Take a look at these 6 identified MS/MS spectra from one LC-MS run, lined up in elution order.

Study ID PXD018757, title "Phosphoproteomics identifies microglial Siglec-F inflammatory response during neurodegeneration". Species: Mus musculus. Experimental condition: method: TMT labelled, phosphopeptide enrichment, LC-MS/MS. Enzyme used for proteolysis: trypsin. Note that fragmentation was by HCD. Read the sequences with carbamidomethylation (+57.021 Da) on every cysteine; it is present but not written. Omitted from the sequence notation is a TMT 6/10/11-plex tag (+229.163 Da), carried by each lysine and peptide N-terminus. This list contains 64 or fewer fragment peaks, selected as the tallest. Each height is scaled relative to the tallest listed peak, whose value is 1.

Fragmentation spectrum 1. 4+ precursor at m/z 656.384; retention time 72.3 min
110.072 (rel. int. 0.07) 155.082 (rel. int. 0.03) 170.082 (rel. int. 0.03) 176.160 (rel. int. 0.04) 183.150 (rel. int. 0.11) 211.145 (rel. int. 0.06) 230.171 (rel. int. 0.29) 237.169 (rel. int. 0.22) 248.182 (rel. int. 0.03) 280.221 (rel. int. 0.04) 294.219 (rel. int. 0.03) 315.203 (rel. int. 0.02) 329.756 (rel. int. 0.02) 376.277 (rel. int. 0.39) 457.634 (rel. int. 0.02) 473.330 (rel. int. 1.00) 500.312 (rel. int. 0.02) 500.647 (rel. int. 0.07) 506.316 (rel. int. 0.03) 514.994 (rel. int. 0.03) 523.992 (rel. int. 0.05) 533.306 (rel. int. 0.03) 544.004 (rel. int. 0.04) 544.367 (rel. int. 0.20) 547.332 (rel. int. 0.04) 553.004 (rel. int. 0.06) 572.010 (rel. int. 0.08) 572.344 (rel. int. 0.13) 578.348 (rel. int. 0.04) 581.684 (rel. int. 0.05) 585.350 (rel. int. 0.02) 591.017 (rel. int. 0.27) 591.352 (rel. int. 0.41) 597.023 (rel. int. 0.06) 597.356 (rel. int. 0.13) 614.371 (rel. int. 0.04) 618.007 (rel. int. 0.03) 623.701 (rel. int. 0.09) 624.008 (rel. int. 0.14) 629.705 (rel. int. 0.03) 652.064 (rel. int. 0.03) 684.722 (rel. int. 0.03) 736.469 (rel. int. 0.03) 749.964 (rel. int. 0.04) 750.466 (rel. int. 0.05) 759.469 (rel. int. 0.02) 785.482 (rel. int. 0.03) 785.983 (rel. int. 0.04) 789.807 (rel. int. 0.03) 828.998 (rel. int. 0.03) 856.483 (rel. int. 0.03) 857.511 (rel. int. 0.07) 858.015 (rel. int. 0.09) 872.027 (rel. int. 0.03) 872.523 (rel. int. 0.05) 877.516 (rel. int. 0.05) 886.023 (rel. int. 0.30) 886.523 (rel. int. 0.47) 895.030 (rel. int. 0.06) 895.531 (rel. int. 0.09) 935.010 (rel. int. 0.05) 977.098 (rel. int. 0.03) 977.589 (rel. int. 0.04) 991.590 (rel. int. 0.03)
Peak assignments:
376.277: y1 +K
473.330: y2 +P
237.169: y2++
544.367: y3 +A
294.219: b1++ +K
935.010: b11++
749.964: b7-H3PO4++
785.482: b8-H3PO4++
828.998: b9-H3PO4++
857.511: b10-H3PO4++
886.023: b11-H3PO4++
155.082: int(GP)
183.150: int(PL-CO)
211.145: int(PL)
230.171: cleaved tag
750.466: b7-H3PO4++ isotope
785.983: b8-H3PO4++ isotope
858.015: b10-H3PO4++ isotope
886.523: b11-H3PO4++ isotope
Peptide candidates:
- KVS[Phospho]KQEEASGGPLAPK: 95%
Calculated monoisotopic mass: 2621.4965 Da | Bonds covered: 5 of 15 | Residues whose order the peaks leave open: V2-G11, P12-L13

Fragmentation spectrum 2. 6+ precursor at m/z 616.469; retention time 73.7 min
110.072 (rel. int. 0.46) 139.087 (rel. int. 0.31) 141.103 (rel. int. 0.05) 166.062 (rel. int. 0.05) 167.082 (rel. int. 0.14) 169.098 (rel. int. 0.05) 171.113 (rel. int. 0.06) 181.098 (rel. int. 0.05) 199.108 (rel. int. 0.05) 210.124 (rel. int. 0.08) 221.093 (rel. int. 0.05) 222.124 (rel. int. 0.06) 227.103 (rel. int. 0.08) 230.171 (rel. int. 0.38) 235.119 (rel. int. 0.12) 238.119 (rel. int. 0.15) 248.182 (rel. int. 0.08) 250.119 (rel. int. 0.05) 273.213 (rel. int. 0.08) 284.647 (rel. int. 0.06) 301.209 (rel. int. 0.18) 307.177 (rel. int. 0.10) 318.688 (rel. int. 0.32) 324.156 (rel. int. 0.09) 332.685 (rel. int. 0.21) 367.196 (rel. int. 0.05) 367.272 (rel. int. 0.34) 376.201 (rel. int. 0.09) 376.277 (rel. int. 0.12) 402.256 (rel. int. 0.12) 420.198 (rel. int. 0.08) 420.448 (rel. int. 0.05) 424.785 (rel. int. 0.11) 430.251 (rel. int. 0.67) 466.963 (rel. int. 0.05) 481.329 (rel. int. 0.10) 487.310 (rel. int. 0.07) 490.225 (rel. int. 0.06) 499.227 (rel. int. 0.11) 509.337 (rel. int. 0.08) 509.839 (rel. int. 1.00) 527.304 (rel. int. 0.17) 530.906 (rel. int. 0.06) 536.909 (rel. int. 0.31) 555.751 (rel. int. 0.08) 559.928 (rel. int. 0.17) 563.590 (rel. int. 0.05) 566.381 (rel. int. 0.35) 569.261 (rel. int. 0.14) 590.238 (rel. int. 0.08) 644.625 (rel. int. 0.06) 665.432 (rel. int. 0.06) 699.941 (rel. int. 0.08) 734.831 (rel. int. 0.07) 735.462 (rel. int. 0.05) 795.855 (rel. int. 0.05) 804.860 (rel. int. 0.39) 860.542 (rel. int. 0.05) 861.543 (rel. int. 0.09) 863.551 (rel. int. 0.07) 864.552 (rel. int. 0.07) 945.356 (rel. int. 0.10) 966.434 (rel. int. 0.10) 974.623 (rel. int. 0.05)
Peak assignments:
376.277: y1 +K
367.272: y2++ +K
424.785: y3++ +D
481.329: y4++ +L
509.839: y5++ +G
566.381: y6++ +I
665.432: y8++ +PT
301.209: b1 +A
430.251: b2 +E
527.304: b3 +P
332.685: b4++ +H
376.201: b5++ +S
555.751: b8++ +EDD
734.831: b11++ +SRD
490.225: b11+++
699.941: y9-H3PO4++
735.462: y10-H3PO4++
367.196: b5-H2O++
804.860: b13-H3PO4++
966.434: b16-H3PO4++
273.213: a1
402.256: a2
141.103: int(PA-CO)
169.098: int(PA)
171.113: int(IG)
181.098: int(PT-H2O)
199.108: int(PT)
227.103: int(EP)
235.119: int(PH)
324.156: int(PPE)
110.072: imm. H
230.171: cleaved tag
Peptide candidates:
- AEPHSEDDSRDAS[Phospho]PPEPAS[Phospho]PTIGLDKK: 95%
Calculated monoisotopic mass: 3692.7581 Da | Bonds covered: 14 of 26 | Residues whose order the peaks leave open: E6-D8, S9-D11, A12-S19, P20-T21

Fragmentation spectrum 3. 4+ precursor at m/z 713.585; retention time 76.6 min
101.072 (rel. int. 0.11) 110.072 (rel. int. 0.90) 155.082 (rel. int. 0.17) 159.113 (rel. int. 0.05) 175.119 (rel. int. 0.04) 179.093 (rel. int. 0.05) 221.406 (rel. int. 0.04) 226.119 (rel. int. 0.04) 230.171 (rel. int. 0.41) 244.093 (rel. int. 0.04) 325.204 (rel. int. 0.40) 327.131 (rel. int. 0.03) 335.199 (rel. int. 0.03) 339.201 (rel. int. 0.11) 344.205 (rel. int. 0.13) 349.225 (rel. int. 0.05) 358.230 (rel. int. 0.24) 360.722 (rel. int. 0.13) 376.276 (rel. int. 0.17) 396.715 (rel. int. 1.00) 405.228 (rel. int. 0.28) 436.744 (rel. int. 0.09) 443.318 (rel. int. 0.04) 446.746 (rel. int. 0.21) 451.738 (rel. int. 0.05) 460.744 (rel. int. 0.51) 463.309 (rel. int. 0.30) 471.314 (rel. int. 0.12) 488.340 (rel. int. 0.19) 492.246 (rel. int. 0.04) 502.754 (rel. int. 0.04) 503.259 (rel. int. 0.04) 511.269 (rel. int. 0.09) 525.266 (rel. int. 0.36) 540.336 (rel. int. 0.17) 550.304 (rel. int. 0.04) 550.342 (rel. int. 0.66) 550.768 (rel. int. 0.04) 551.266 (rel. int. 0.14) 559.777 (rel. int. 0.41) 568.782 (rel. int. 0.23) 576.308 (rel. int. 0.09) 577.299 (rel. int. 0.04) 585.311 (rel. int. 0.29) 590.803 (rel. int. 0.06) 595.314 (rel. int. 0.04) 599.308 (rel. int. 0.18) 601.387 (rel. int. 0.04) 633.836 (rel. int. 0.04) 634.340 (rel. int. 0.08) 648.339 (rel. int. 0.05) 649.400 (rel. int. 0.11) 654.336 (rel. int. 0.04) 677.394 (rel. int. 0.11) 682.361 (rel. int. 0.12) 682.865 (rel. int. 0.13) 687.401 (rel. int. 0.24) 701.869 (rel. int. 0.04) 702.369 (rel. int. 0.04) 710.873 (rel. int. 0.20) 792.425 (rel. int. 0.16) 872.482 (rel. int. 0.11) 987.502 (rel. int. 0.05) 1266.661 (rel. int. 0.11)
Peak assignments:
376.276: y1 +K
463.309: y2 +S
550.342: y3 +S
687.401: y4 +H
344.205: y4++
872.482: y6 +GQ
436.744: y6++
987.502: y7 +D
358.230: b1 +Q
471.314: b2 +L
335.199: y4-H2O++
585.311: y9-H3PO4++
1266.661: y10-H3PO4
633.836: y10-H3PO4++
682.361: y11-H3PO4++
710.873: y12-H3PO4++
540.336: b3-H3PO4
677.394: b4-H3PO4
339.201: b4-H3PO4++
792.425: b5-H3PO4
396.715: b5-H3PO4++
460.744: b6-H3PO4++
525.266: b7-H3PO4++
568.782: b8-H3PO4++
443.318: a2
155.082: int(GP)
244.093: int(DQ)
101.072: imm. Q
110.072: imm. H
230.171: cleaved tag
682.865: y11-H3PO4++ isotope
Peptide candidates:
- QLS[Phospho]HDQESVGPPS[Phospho]LDGQHSSK: 99%
Calculated monoisotopic mass: 2850.2992 Da | Bonds covered: 8 of 20 | Residues whose order the peaks leave open: S3-L14, G16-Q17

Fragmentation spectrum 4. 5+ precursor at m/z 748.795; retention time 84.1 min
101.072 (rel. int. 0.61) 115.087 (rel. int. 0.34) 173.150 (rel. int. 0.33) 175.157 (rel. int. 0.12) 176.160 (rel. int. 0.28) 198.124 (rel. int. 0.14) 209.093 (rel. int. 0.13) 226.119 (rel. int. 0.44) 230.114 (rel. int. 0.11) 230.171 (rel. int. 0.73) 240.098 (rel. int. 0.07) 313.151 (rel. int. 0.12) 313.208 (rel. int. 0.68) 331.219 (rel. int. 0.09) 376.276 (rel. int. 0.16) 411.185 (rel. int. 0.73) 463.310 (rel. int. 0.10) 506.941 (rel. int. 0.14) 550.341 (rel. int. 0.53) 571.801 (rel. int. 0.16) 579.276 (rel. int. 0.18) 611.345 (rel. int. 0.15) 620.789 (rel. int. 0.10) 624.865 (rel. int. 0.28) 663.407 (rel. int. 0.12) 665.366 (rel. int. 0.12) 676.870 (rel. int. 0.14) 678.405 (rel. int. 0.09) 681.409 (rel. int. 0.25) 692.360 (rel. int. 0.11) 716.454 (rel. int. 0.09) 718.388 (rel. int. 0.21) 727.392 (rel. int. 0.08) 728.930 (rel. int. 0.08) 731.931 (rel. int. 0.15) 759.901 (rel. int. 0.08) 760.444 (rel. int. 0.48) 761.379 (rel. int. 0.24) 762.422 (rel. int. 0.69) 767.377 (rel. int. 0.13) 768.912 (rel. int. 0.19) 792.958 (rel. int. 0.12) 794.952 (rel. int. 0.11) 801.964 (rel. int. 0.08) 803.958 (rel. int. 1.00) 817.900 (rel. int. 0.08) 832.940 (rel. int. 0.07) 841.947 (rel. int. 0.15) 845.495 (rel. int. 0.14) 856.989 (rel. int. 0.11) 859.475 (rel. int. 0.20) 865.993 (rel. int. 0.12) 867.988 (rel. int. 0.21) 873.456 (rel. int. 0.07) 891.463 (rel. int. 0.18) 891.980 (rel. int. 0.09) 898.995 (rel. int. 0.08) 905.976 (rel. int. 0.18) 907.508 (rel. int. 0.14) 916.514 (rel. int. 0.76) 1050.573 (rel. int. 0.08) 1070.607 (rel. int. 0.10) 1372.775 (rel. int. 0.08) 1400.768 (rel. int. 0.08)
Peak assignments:
376.276: y1 +K
463.310: y2 +S
550.341: y3 +S
665.366: y4 +D
762.422: y5 +P
891.463: y6 +E
624.865: y7++ +K
681.409: y8++ +L
731.931: y9++ +T
760.444: y10++ +G
803.958: y11++ +S
867.988: y12++ +Q
916.514: y13++ +P
611.345: y13+++
411.185: b1 +T[Phospho]
579.276: b3 +PA
692.360: b4 +L
620.789: b8++
873.456: y6-H2O
794.952: y11-H2O++
859.475: y12-NH3++
907.508: y13-H2O++
761.379: b5-H3PO4
571.801: b8-H3PO4++
676.870: b10-H3PO4++
727.392: b11-H3PO4++
767.377: b11-H2O++
817.900: b12-H2O++
841.947: b13-H3PO4++
905.976: b14-H3PO4++
198.124: int(PQ-CO)
226.119: int(PQ)
230.114: int(TQ)
313.151: int(PQS)
101.072: imm. Q
230.171: cleaved tag
Peptide candidates:
- T[Phospho]PALS[Phospho]PQRPLTTQQPQSGTLKEPDSSK: 99%
Calculated monoisotopic mass: 3738.9203 Da | Bonds covered: 17 of 26 | Residues whose order the peaks leave open: P2-A3, S5-R8, P9-Q14

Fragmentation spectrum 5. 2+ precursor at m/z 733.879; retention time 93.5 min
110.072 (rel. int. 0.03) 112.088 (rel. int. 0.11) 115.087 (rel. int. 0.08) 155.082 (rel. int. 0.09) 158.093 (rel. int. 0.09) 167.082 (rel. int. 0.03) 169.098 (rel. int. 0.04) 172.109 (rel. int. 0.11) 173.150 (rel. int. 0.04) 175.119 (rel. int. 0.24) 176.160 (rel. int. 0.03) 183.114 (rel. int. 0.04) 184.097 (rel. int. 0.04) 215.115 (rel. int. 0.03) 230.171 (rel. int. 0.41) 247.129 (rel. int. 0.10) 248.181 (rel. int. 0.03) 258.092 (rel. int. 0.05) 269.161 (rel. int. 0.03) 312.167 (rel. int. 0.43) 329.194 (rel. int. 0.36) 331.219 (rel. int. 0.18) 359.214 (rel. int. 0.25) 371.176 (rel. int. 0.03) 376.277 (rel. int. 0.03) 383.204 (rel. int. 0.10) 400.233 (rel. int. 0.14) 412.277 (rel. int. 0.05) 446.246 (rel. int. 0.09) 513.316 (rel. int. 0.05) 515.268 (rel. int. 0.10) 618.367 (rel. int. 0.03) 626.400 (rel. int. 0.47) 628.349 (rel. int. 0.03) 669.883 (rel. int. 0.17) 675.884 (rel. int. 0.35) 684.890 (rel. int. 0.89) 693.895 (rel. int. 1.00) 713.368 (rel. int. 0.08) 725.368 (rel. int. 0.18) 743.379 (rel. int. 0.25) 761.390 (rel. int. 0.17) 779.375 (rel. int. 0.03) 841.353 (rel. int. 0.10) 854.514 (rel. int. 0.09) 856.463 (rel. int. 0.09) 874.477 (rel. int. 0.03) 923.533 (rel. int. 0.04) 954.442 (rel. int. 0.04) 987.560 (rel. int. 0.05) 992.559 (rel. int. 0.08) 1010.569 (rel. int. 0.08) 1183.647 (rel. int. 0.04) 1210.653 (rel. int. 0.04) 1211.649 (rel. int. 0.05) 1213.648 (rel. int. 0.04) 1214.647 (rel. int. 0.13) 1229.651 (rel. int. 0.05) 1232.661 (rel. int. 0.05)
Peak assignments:
175.119: y1 +R
329.194: y3 +PG
400.233: y4 +A
513.316: y5 +L
626.400: y6 +I
854.514: y8 +LD
359.214: b1 +E
446.246: b2 +S
841.353: b5 +S[Phospho]LD
954.442: b6 +I
158.093: y1-NH3
215.115: y2-NH3
312.167: y3-NH3
383.204: y4-NH3
923.533: y9-H3PO4
1010.569: y10-H3PO4
515.268: b3-H3PO4
628.349: b4-H3PO4
743.379: b5-H3PO4
856.463: b6-H3PO4
331.219: a1
684.890: parent-H3PO4++
725.368: parent-NH3++
155.082: int(PG)
169.098: int(AP)
112.088: imm. R-NH3
230.171: cleaved tag
Peptide candidates:
- ESS[Phospho]LDILAPGR: 99%
Calculated monoisotopic mass: 1465.7381 Da | Bonds covered: 8 of 10 | Residues whose order the peaks leave open: L4-D5, P9-G10

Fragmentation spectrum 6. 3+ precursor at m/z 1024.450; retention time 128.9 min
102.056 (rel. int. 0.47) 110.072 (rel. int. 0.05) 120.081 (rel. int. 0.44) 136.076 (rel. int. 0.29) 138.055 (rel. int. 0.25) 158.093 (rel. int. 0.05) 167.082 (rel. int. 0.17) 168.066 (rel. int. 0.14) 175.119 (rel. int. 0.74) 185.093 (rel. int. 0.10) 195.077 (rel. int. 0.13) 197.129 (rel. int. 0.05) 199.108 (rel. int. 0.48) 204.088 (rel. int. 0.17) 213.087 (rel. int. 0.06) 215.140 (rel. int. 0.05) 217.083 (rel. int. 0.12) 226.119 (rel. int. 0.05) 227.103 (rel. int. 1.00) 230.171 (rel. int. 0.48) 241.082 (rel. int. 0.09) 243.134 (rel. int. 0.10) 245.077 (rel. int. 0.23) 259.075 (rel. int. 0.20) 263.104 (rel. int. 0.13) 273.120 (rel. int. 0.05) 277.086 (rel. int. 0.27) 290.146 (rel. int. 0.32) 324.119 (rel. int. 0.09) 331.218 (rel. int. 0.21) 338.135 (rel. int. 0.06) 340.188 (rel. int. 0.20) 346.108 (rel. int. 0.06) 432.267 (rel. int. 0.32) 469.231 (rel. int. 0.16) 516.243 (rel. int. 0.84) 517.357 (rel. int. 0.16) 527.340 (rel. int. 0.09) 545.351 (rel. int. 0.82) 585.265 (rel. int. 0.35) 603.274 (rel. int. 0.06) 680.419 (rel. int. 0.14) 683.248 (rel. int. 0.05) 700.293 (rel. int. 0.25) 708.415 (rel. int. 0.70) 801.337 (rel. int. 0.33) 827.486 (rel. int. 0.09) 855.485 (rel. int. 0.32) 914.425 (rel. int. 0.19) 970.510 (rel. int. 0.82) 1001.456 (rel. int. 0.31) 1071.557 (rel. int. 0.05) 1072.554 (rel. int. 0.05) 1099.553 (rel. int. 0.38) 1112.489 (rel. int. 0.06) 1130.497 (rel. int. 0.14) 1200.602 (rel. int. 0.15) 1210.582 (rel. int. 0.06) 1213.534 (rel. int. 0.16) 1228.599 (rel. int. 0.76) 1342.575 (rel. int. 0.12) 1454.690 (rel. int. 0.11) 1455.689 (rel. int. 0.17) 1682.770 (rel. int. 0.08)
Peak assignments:
175.119: y1 +R
290.146: y2 +D
516.243: y4 +PE
683.248: y5 +S[Phospho]
331.218: b1 +T
432.267: b2 +T
545.351: b3 +L
708.415: b4 +Y
855.485: b5 +F
970.510: b6 +D
1099.553: b7 +E
1228.599: b8 +E
1454.690: b10 +PE
158.093: y1-NH3
273.120: y2-NH3
585.265: y5-H3PO4
700.293: y6-H3PO4
801.337: y7-H3PO4
914.425: y8-H3PO4
1001.456: y9-H3PO4
1130.497: y10-H3PO4
527.340: b3-H2O
1210.582: b8-H2O
517.357: a3
680.419: a4
827.486: a5
1071.557: a7
1200.602: a8
197.129: int(TL-H2O)
199.108: int(EP-CO)
215.140: int(TL)
217.083: int(ES)
227.103: int(EP)
243.134: int(EL)
245.077: int(DE)
259.075: int(EM[Oxidation]-H2O)
263.104: int(FD)
277.086: int(EM[Oxidation])
340.188: int(PEL)
469.231: int(EPEL)
102.056: imm. E
120.081: imm. F
136.076: imm. Y
230.171: cleaved tag
1072.554: a7 isotope
1455.689: b10 isotope
Peptide candidates:
- TTLYFDEEPELEM[Oxidation]ESLTDS[Phospho]PEDR: 99%
Calculated monoisotopic mass: 3070.3093 Da | Bonds covered: 13 of 22 | Residues whose order the peaks leave open: P9-E10, L11-D18, P20-E21